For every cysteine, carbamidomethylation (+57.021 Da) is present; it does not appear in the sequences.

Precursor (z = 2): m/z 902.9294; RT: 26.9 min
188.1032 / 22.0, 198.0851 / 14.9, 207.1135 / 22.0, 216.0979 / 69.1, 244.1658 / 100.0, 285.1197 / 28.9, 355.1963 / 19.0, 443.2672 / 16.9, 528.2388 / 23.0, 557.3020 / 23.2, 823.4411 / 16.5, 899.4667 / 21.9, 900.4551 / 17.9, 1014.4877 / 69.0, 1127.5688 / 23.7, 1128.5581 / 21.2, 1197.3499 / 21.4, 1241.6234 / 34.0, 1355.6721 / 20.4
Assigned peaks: 244.1658 is y2, 216.0979 is b2, 1014.4877 is y9, 1241.6234 is y11, 285.1197 is b3-H2O, 1127.5688 is y10, 557.3020 is y5, 188.1032 is a2, 899.4667 is y8, 1355.6721 is y12, 355.1963 is y3-NH3, 443.2672 is y4, 198.0851 is b2-H2O
Peptide matches:
1. NTSFNNLDNDINAQPK | 0.99
Elemental formula: C75H117N23O29; Precursor error: +3.0 ppm; Matched intensity: 79%; Bonds covered: 9 of 15; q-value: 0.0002; Precursor neutral mass: 1803.844 Da; Residues the ladder does not order: N1-T2, S3-F4, N9-I11, A13-Q14, P15-K16

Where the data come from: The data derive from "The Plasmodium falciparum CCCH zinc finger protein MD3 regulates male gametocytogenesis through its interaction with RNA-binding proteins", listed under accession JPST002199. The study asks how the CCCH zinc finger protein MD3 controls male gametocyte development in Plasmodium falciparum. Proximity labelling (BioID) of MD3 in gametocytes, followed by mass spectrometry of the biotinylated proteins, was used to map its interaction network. Experimental condition: organism: Plasmodium falciparum. Cleavage enzyme: trypsin. The technique used to fragment the peptides was HCD.